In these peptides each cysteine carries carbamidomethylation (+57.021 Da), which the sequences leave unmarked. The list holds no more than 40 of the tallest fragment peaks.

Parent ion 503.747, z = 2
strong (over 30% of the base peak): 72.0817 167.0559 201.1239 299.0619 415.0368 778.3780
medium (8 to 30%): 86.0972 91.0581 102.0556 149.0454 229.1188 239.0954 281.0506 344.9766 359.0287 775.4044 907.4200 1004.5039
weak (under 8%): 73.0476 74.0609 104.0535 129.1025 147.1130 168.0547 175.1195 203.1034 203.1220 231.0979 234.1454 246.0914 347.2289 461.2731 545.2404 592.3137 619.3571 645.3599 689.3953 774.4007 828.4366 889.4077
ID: VEGEMNLSK, 0.99
Formula: C41H71N11O16S
Monoisotopic mass: 1005.4801 Da
Matched intensity: 41%
Backbone bonds with an ion: 7 of 8
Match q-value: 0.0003
Neutral mass: 1005.479 Da
Order not fixed by the main ion series: G3-E4
Peak annotations: immonium V 72.0817 | immonium L/I 86.0972 | immonium E 102.0556 | immonium M 104.0535 | y1-H2O 129.1025 | y1 147.1130 | a2 201.1239 | b2 229.1188 | y2 234.1454 | y3 347.2289 | y4 461.2731 | y5 592.3137 | y7 778.3780 | y8-H2O 889.4077 | y8 907.4200

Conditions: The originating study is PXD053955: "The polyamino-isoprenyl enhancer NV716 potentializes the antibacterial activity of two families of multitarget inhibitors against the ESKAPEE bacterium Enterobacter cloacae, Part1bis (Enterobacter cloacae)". Organism of origin: Enterobacter cloacae. Proteins were digested with trypsin. The mass spectrometer used for acquisition was Q Exactive Plus. Fragment m/z values are singly charged equivalents where a charge could be assigned, and as recorded otherwise.